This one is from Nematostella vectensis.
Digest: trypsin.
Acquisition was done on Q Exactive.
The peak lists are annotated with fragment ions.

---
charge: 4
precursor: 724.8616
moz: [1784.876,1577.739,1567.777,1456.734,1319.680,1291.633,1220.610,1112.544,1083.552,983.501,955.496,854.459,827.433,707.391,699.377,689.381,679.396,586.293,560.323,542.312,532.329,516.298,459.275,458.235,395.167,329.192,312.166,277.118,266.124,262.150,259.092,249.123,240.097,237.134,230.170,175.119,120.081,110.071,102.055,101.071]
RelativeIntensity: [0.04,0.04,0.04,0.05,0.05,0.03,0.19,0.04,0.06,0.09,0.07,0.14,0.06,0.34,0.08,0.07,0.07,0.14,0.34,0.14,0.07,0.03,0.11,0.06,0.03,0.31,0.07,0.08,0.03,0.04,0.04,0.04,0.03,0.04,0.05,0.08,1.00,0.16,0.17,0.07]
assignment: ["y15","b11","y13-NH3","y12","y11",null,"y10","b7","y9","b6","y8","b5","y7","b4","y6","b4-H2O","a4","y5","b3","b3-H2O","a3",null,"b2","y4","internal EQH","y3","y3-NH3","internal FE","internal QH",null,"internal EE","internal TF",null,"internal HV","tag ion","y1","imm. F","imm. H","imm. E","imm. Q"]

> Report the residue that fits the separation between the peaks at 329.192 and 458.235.
The distance between the peaks is 129.043, which fits the residue mass of glutamate (E), 129.043.

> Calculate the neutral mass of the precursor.
With 1.00728 as the proton mass, (m/z − 1.00728) × 4 = 2895.417 Da.

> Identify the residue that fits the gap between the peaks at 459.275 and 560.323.
It works out to 101.048, which fits threonine (T) (residue mass 101.048).

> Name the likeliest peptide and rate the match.
[+229.1629]-TQTFFEEAEQHVHQQQIQEPGR
Conf.: firm, 99%

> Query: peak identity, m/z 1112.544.
The ion at m/z 1112.544 is b7, corresponding to the first 7 residues (TQTFFEE), charge 1+.

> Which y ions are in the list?
y1, y3, y4, y5, y6, y7, y8, y9, y10, y11, y12 and y15.

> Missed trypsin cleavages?
Zero missed sites.

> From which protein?
V-type proton ATPase subunit a (NEMVEDRAFT_v1g234753, A7S1B9), residues 135 to 156 (not unique: other genes encoding it, 1).